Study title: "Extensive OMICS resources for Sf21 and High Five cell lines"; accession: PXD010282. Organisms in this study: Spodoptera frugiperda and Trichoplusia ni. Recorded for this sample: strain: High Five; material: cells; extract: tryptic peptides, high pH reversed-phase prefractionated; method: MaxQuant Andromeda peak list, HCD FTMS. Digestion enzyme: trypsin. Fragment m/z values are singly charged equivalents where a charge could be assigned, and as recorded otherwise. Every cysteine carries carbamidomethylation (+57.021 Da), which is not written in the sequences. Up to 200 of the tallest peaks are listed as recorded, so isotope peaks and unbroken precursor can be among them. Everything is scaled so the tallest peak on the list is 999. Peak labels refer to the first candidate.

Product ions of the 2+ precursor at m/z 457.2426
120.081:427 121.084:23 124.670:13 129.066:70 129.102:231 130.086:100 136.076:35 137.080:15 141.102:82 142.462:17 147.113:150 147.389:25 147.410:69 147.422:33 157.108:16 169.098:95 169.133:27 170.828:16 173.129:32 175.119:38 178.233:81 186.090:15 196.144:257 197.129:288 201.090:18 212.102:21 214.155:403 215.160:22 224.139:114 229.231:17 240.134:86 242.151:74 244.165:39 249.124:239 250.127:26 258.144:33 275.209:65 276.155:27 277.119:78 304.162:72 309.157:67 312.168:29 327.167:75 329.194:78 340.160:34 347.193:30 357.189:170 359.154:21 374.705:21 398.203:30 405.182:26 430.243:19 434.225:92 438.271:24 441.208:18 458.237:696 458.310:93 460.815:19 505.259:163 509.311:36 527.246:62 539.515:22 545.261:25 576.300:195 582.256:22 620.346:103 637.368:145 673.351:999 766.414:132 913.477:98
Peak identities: 120.081 immonium F, 121.084 immonium F M+1, 129.102 y1-18, 130.086 y1-17, 136.076 immonium Y, 147.113 y1, 249.124 a2, 250.127 a2 M+1, 275.209 y2, 277.119 b2, 374.705 y6-18^2+, 405.182 b3, 438.271 y3, 509.311 y4, 620.346 y5-17, 637.368 y5, 766.414 y6, 913.477 parent
Proposed peptide: FEQAYKK (confident)
Modifications: none
Chemical formula: C43H64N10O12
Theoretical neutral mass: 912.4705 Da
Precursor error: +0.1 ppm
Matched intensity: 28%
Backbone bonds with an ion: 6 of 6
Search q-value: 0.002
Peptide ends: one end was not made by the enzyme